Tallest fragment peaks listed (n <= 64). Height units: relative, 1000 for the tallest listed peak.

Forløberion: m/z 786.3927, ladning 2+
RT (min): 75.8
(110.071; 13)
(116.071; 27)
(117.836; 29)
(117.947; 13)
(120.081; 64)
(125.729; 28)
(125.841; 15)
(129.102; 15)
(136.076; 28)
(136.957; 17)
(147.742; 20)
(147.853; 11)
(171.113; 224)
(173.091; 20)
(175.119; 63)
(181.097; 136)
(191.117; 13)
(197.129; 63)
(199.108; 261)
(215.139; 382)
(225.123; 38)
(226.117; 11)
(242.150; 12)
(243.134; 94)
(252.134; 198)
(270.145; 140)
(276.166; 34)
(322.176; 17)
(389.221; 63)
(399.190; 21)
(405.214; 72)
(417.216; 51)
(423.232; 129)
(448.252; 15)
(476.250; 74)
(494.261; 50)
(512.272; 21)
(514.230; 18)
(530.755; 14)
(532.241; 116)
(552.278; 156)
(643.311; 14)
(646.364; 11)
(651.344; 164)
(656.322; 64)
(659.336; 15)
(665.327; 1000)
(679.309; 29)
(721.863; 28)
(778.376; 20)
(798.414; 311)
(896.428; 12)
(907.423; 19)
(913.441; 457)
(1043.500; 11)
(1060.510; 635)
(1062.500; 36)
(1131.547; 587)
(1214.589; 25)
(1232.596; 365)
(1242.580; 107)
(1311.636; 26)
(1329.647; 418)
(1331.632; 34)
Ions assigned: 175.12 is y1, 276.17 is y2, 423.23 is y3, 552.28 is y4, 651.34 is y5, 798.41 is y6, 913.44 is y7, 1060.51 is y8, 530.76 is y8++, 1131.55 is y9, 1232.60 is y10, 1329.65 is y11, 665.33 is y11++, 721.86 is y12++, 243.13 is b2, 512.27 is b5, 659.34 is b6, 1214.59 is y10-H2O, 1311.64 is y11-H2O, 656.32 is y11-H2O++, 225.12 is b2-H2O, 322.18 is b3-H2O, 494.26 is b5-H2O, 215.14 is a2, 171.11 is internal PT-CO, 173.09 is internal TA, 181.10 is internal PT-H2O, 199.11 is internal PT, 252.13 is internal PTA-H2O, 270.15 is internal PTA, 417.22 is internal PTAF, 532.24 is internal PTAFD, 679.31 is internal PTAFDF, 120.08 is imm(F)
Best candidate: ELPTAFDFVEFTR
Confidence: 0.99
Modifications: none
Elemental formula: C74H106N16O22
Precursor mass error: +2.6 ppm
Share of listed intensity explained: 88%
Bonds covered: 12 of 12

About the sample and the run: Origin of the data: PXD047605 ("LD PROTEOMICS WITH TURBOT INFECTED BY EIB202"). Biological source: Scophthalmus maximus. Sample details: material: liver lipid droplets; time: 48 hours post-injection; treatment: PBS injection (control). The proteins were cleaved with trypsin. Instrument: Q Exactive HF, HCD.